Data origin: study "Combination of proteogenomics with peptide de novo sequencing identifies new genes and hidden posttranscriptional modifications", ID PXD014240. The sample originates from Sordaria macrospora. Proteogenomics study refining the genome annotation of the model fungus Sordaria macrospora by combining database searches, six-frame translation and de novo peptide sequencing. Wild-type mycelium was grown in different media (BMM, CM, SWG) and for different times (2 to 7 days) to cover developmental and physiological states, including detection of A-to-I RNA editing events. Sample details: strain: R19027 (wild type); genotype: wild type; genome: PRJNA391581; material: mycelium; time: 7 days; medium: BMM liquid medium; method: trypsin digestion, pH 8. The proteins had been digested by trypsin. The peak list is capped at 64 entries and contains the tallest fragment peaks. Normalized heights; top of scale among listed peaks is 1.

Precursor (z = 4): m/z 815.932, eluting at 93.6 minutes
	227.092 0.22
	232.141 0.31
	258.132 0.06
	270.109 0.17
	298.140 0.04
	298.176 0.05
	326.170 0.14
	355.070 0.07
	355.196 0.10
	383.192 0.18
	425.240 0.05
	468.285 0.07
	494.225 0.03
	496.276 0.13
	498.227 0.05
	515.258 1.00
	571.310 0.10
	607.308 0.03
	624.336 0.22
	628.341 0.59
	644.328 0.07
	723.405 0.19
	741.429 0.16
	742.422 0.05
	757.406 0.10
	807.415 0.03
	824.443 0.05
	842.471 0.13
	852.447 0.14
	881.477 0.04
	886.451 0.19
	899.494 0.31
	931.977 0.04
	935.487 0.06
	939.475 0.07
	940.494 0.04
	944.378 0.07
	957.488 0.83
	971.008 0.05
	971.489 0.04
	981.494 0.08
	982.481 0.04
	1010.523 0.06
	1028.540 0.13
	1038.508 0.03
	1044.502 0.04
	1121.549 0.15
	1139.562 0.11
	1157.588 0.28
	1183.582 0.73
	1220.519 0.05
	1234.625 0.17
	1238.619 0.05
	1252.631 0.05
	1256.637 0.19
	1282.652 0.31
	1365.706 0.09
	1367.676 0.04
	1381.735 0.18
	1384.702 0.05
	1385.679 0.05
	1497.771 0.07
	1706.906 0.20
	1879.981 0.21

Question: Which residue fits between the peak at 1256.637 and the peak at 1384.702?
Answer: Measured gap 128.065 versus residue mass 128.059: a match to glutamine (Q).

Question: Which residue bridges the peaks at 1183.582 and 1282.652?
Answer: The gap equals 99.070 and corresponds to valine (V), which has a residue mass of 99.068.

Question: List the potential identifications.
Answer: DGTLKEIEAPEVVPGDILQVEEGTIIPADGR
Probability correct: 90%

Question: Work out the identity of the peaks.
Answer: y2 = 232.141; y5++ = 258.132; internal-PGD = 270.109; internal-EAP = 298.140; internal-PEV = 326.170; internal-PGDI = 383.192; internal-PEVV = 425.240; internal-PGDIL = 496.276; y5-NH3 = 498.227; y5 = 515.258; internal-PGDILQ = 624.336; y6 = 628.341; b6 = 644.328; y7-H2O = 723.405; y7 = 741.429; b7 = 757.406; y8 = 842.471; y9-H2O = 881.477; b8 = 886.451; y9 = 899.494; y18-NH3++ = 931.977; b9-H2O = 939.475; y18++ = 940.494; b9 = 957.488; y19-NH3++ = 981.494; y10-H2O = 1010.523; y10 = 1028.540; y11-H2O = 1139.562; y11 = 1157.588; b11 = 1183.582; y12-H2O = 1238.619; y24++ = 1252.631; y12 = 1256.637; b12 = 1282.652; y13-NH3 = 1367.676; b13 = 1381.735; y13 = 1384.702; y14 = 1497.771; y18 = 1879.981